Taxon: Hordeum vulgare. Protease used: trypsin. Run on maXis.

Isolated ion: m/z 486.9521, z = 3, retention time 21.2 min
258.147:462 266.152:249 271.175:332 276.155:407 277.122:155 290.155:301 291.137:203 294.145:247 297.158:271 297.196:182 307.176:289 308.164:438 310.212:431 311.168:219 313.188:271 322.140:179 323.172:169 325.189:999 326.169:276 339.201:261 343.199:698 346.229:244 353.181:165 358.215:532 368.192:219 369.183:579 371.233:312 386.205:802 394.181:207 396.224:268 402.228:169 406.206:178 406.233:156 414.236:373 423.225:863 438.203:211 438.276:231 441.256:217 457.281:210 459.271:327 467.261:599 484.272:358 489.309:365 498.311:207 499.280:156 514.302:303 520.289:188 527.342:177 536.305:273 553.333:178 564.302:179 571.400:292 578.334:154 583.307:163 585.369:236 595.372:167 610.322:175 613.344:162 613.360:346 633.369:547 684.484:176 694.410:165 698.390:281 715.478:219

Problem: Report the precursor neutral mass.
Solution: It comes to 1457.834 Da, via (m/z − 1.00728) × 3.

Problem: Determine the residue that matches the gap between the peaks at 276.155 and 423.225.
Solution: A gap of 147.070 fits phenylalanine (F), residue mass 147.068.

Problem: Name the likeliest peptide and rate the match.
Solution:
1. KAADKVVNPLFEK (confident, 99%)

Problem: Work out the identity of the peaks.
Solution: 325.189 -> int. NPL | 423.225 -> y3 | 386.205 -> b4 | 343.199 -> int. DKV | 369.183 -> b4-17 | 633.369 -> y5 | 358.215 -> int. PLF | 258.147 -> y2-18 | 276.155 -> y2 | 414.236 -> int. ADKV | 613.360 -> b6 | 271.175 -> b3 | 514.302 -> b5 | 536.305 -> y4 | 313.188 -> int. VVN | 585.369 -> a6 | 368.192 -> b4-18

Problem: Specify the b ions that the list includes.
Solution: b3, b4, b5 and b6.

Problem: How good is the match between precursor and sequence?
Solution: Calculated m/z: 486.9487; error: +7.0 ppm.

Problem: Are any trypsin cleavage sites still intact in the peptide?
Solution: The missed-cleavage count is 2, with no cut after K1 and K5.

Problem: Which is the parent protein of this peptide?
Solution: 60S ribosomal protein L7a (F2DE13), residues 16 to 28.